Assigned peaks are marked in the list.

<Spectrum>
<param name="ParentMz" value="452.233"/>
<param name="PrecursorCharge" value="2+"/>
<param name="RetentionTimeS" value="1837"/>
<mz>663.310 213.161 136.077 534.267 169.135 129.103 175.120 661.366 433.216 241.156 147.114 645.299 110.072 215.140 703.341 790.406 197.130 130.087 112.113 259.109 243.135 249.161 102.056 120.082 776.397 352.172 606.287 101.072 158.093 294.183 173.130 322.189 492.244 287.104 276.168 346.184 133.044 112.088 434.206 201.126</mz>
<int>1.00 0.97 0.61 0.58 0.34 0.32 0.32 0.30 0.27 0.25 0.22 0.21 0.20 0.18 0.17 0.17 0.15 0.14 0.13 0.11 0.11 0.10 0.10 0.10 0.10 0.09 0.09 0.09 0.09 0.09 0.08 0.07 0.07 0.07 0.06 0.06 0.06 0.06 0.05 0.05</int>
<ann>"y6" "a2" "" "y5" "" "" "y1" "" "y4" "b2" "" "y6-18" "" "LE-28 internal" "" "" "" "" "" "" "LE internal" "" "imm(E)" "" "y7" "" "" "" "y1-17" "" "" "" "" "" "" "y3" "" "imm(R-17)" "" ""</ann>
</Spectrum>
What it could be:
  [+26.0157]-TLETSGNR [80%]

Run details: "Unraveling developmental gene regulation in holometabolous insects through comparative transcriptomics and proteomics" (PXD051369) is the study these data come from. The sample under study is from Bombyx mori. Recorded for this sample: material: whole animal; time: egg, freshly laid (white); stage: egg. The sample was digested using trypsin. Tandem mass spectra were obtained on Orbitrap Exploris 480 by means of HCD fragmentation.